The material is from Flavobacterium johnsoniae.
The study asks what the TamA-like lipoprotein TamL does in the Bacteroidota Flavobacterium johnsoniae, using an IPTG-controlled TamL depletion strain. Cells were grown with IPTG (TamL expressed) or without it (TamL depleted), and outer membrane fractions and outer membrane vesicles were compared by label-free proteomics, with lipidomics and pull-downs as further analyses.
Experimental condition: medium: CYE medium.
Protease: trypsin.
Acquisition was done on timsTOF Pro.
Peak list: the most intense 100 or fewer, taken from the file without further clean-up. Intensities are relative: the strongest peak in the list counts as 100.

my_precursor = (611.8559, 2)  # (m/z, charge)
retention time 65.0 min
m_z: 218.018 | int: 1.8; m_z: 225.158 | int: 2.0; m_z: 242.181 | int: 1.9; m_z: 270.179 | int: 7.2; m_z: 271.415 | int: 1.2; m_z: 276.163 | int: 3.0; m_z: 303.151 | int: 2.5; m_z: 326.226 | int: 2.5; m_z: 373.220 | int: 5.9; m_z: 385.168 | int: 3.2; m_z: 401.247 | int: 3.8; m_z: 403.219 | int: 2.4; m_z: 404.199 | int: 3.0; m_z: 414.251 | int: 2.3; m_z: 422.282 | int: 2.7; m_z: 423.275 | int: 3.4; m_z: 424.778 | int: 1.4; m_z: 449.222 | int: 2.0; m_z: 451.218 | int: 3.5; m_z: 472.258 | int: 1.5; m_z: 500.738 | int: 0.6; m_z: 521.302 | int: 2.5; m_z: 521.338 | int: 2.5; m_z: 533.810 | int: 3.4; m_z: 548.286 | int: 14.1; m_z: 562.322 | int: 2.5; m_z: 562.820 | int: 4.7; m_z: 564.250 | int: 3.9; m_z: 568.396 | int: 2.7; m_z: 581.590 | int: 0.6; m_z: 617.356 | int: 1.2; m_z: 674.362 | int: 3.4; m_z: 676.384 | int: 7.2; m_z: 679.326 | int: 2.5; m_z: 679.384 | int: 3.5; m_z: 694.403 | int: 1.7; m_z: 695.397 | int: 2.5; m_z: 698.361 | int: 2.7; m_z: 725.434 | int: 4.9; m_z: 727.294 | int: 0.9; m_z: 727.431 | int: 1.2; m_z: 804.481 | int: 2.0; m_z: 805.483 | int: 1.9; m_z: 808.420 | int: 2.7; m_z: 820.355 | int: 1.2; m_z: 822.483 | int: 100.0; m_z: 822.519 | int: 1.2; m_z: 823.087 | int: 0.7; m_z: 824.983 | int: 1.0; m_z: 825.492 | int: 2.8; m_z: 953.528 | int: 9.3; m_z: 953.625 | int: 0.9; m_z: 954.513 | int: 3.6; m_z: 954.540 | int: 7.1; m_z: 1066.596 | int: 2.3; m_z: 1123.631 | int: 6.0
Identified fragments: a3 at 242.181, b3 at 270.179, y3 at 422.282, y4 at 521.338, y9^2 at 533.810, internal-PGFVF at 548.286, y10^2 at 562.322, internal-PGFVFK at 676.384, y6 at 725.434, y7 at 822.483, y8 at 953.528, y9 at 1066.596, y10 at 1123.631
Call: VGIMPGFVFKK
Chance of being right: 0.99
PTMs: none | Explained intensity: 61% | Cleavages seen: 7 of 10 | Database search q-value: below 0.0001 | Species: Flavobacterium johnsoniae | Residues whose order the peaks leave open: G6-F7, F9-K11